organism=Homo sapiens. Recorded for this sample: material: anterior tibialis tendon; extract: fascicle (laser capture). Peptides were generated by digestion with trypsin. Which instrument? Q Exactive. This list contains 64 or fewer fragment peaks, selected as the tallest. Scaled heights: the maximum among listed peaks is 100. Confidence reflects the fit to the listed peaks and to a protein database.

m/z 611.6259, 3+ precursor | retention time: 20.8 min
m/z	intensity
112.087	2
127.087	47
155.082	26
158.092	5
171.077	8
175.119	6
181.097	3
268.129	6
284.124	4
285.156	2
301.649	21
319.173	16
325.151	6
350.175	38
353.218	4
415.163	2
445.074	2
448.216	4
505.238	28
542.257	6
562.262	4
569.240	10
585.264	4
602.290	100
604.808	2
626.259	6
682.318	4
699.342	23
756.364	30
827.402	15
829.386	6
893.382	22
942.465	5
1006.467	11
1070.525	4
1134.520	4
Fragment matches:
  112.09 imm. R-NH3
  127.09 a2
  155.08 b2
  158.09 y1-NH3
  171.08 internal P[+15.9949]G
  175.12 y1
  268.13 b3
  284.12 internal PGE
  301.65 y6^2
  319.17 y3
  325.15 b4
  350.18 y7^2
  415.16 internal P[+15.9949]GPM[+15.9949]
  448.22 y4
  505.24 y5
  562.26 b7-CH4SO
  569.24 b6
  585.26 y6-NH3
  602.29 y6
  626.26 b7
  682.32 y7-NH3
  699.34 y7
  756.36 y8
  827.40 y9
  829.39 b10-CH4SO
  893.38 b10
  942.47 b11-CH4SO
  1006.47 b11
  1070.53 b13-CH4SO
  1134.52 b13
Peptide: GPP[+15.9949]GPM[+15.9949]GPP[+15.9949]GLAGPPGESGR (very low, 35%) / GPP[+15.9949]GP[+15.9949]MGPP[+15.9949]GLAGPPGESGR (very low, 25%)
Neutral mass: 1831.856 Da